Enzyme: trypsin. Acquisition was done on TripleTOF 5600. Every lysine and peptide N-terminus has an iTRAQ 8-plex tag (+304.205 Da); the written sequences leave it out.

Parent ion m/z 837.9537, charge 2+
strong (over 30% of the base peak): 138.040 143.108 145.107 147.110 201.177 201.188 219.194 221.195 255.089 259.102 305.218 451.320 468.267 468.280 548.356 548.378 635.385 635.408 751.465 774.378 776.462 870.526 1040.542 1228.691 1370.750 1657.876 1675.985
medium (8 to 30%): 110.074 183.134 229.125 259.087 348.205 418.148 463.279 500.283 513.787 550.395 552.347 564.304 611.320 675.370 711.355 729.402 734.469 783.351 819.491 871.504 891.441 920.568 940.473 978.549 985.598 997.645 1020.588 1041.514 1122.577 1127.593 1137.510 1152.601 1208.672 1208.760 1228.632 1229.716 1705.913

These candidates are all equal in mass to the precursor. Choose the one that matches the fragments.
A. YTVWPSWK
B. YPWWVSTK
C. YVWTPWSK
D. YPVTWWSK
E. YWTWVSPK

It is E, YWTWVSPK. Count of matched b and y ions: 2 for A, 2 for B, 2 for C, 2 for D and 8 for E.

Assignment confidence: 0.99
Explained peaks: 305.218 = whole tag, 451.320 = y1, 468.280 = b1, 548.378 = y2, 635.408 = y3, 734.469 = y4, 920.568 = y5, 1040.542 = b5, 1127.593 = b6